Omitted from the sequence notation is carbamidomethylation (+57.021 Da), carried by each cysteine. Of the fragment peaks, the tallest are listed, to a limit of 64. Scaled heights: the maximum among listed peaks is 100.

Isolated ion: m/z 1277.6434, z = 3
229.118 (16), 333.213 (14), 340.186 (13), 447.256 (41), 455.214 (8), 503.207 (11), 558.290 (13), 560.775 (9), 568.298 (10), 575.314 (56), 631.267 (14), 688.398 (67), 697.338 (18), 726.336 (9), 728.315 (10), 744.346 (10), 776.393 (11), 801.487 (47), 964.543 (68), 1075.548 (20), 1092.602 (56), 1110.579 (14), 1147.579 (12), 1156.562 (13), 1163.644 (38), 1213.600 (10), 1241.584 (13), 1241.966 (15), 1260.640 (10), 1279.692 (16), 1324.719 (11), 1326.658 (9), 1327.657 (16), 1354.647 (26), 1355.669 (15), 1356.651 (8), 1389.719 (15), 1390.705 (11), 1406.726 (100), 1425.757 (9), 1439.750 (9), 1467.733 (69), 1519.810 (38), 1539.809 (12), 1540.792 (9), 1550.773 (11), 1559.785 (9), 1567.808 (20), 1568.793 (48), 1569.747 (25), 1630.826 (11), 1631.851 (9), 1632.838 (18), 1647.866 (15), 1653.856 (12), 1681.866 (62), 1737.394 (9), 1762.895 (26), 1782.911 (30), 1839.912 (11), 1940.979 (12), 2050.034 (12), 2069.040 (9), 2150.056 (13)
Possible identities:
1. IDEPLEGSEDRIITITGTQDQIQN[+0.9840]AQYLLQNSVK, probability 65%
2. IDEPLEGSEDRIITITGTQDQIQ[+0.9840]NAQYLLQNSVK, probability 35%
Species: Homo sapiens | Observed mass: 3829.908 Da
Explained peaks under the best match: 229.118 [b2] | 333.213 [y3] | 340.186 [internal EPL] | 447.256 [y4] | 455.214 [b4] | 558.290 [y5-17] | 568.298 [b5] | 575.314 [y5] | 688.398 [y6] | 697.338 [b6] | 801.487 [y7] | 964.543 [y8] | 1075.548 [y19^2] | 1092.602 [y9] | 1156.562 [b21^2] | 1163.644 [y10] | 1326.658 [a12] | 1354.647 [b12] | 1406.726 [y12] | 1467.733 [b13] | 1519.810 [y13] | 1540.792 [a14] | 1550.773 [b14-18] | 1567.808 [y28^2] | 1568.793 [b14] | 1630.826 [y14-17] | 1647.866 [y14] | 1681.866 [b15] | 1737.394 [y31^2] | 1762.895 [y15] | 1782.911 [b16] | 1940.979 [b18] | 2069.040 [b19] | 2150.056 [y19]

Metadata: The sample was obtained from Homo sapiens. The sample: strain: NB4; material: cells; medium: RPMI-1640; method: label-free nanoLC-MS/MS, Q Exactive, Top10 HCD. The peptides result from digestion with trypsin. The experiment used HCD for fragmentation.